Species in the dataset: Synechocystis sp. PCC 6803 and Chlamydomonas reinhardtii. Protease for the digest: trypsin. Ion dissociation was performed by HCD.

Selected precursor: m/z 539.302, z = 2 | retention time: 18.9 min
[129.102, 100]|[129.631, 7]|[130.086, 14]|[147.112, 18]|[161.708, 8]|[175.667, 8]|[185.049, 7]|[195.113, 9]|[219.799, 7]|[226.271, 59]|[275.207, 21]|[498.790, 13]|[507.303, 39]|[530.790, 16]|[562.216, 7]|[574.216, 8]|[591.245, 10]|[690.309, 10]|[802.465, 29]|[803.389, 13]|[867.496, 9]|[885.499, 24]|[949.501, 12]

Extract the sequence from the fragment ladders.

Neutral precursor mass: 1076.589 Da, from m/z 539.302 at charge 2+.

y ions: C-terminus first, starting mass water plus a proton (19.018):
y1 147.112: +128.094 = K
y2 275.207: +128.095 = K
y 802.465: +527.258 = a gap of unknown composition
y 949.501: +147.036 = M(+15.99)
Spacing between the final y ion and MH+: 128.10 = K

From the N-terminus, the b series, with one proton (1.007) as its origin:
b 591.245: +590.238 = a gap of unknown composition
b 690.309: +99.064 = V
b 803.389: +113.080 = L/I
End of the b ladder to MH+ - H2O: 256.20 = tentatively K + K

The complement of y 802.465 lies 315.11 from b 591.245: a gap that fits E + W (order open)

So far the sequence reads KM(ox)[315.11]VLKK, with masses in place of the unread parts. Each L may be isoleucine.

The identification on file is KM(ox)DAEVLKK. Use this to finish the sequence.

315.11 Da is DAE, whose residues add up to 315.107.
Its calculated mass is 1076.590 Da, and the precursor gives 1076.589.

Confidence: 99%
Ions assigned:
147.11  y1
275.21  y2
802.47  y7
949.50  y8
591.25  b5
690.31  b6
803.39  b7
129.10  y1-H2O
130.09  y1-NH3
885.50  y8-CH4SO
574.22  b5-NH3
867.50  b8-CH4SO
507.30  precursor-CH4SO²⁺
530.79  precursor-NH3²⁺